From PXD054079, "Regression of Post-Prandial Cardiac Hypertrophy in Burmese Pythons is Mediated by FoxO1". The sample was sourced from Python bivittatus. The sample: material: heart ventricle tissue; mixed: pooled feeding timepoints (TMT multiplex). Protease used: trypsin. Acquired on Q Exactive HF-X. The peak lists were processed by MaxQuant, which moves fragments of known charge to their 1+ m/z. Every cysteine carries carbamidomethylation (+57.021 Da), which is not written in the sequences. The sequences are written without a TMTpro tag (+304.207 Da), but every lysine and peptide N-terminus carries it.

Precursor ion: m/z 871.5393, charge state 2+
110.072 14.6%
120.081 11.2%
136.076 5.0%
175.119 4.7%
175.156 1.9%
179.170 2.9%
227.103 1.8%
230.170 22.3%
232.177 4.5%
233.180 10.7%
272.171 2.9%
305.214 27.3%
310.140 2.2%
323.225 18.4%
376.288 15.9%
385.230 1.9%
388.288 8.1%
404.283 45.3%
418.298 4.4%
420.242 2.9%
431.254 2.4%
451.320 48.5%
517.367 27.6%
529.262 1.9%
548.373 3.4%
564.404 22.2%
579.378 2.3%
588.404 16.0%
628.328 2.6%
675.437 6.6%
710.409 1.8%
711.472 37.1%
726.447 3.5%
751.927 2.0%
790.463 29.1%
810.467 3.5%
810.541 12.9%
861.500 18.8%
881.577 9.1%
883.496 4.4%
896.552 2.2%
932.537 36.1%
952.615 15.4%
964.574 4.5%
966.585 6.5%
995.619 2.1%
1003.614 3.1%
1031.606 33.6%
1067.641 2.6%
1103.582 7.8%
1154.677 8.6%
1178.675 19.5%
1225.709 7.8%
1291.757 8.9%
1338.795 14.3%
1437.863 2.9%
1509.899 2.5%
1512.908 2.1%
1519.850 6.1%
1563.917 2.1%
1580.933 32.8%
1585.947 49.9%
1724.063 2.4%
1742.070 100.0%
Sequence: VLASDAAVFLK (99%)
Modifications: only the fixed ones; Formula: C69[13C]14H138N14[15N]4O21; Error: +0.3 ppm; Matched intensity: 69%; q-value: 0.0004; Source protein: Epidermal growth factor receptor substrate 15 isoform X1 (EPS15, A0A9F2WF17); Residues: 32-42; Precursor neutral mass: 1741.064 Da; Residues the ladder does not order: none
Annotated peaks:
110.072 14.6% [unknown]
120.081 11.2% [immonium F]
136.076 5.0% [unknown]
175.119 4.7% [unknown]
175.156 1.9% [unknown]
179.170 2.9% [unknown]
227.103 1.8% [unknown]
230.170 22.3% [unknown]
232.177 4.5% [unknown]
233.180 10.7% [unknown]
272.171 2.9% [unknown]
305.214 27.3% [intact tag]
310.140 2.2% [unknown]
323.225 18.4% [unknown]
376.288 15.9% [a1]
385.230 1.9% [unknown]
388.288 8.1% [unknown]
404.283 45.3% [b1]
418.298 4.4% [unknown]
420.242 2.9% [unknown]
431.254 2.4% [unknown]
451.320 48.5% [y1]
517.367 27.6% [b2]
529.262 1.9% [unknown]
548.373 3.4% [unknown]
564.404 22.2% [y2]
579.378 2.3% [unknown]
588.404 16.0% [b3]
628.328 2.6% [unknown]
675.437 6.6% [b4]
710.409 1.8% [unknown]
711.472 37.1% [y3]
726.447 3.5% [unknown]
751.927 2.0% [unknown]
790.463 29.1% [b5]
810.467 3.5% [unknown]
810.541 12.9% [y4]
861.500 18.8% [b6]
881.577 9.1% [y5]
883.496 4.4% [unknown]
896.552 2.2% [unknown]
932.537 36.1% [b7]
952.615 15.4% [y6]
964.574 4.5% [unknown]
966.585 6.5% [unknown]
995.619 2.1% [unknown]
1003.614 3.1% [a8]
1031.606 33.6% [b8]
1067.641 2.6% [y7]
1103.582 7.8% [unknown]
1154.677 8.6% [y8]
1178.675 19.5% [b9]
1225.709 7.8% [y9]
1291.757 8.9% [b10]
1338.795 14.3% [y10]
1437.863 2.9% [unknown]
1509.899 2.5% [unknown]
1512.908 2.1% [unknown]
1519.850 6.1% [unknown]
1563.917 2.1% [unknown]
1580.933 32.8% [unknown]
1585.947 49.9% [unknown]
1724.063 2.4% [unknown]
1742.070 100.0% [precursor]